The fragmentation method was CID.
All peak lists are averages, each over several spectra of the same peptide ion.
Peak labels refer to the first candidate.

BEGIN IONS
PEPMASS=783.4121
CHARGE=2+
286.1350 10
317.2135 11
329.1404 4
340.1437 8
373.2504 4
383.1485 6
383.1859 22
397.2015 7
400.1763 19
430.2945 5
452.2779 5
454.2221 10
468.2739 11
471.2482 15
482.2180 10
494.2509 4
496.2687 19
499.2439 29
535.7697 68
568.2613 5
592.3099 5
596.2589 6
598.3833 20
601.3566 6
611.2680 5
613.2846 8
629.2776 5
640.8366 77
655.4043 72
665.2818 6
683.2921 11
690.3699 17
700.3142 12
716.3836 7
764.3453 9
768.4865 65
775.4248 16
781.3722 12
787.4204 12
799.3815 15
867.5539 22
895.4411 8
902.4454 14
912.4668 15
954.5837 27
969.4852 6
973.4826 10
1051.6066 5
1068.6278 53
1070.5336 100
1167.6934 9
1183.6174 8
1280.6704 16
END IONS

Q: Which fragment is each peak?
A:
ion	m/z
y3	373.2504
y5	601.3566
y6	716.3836
y7	787.4204
y8	902.4454
y9	973.4826
y10	1070.5336
y10^2	535.7697
y11	1183.6174
y11^2	592.3099
y12	1280.6704
y12^2	640.8366
y13^2	690.3699
b3	286.1350
b4	383.1859
b5	496.2687
y4-NH3	471.2482
a5	468.2739
internal LPAD	397.2015
internal PLPAD	494.2509

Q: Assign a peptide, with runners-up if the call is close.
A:
#1 ADVPLPADADLDVVR [high]

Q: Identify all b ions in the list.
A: b3, b4 and b5.

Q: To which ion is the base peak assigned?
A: Ion y10 is the peak at m/z 1070.5336: the last 10 residues (PADADLDVVR), charge 1+.

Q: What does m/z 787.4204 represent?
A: What appears at m/z 787.4204 is y7, namely the last 7 residues (ADLDVVR), charge 1+.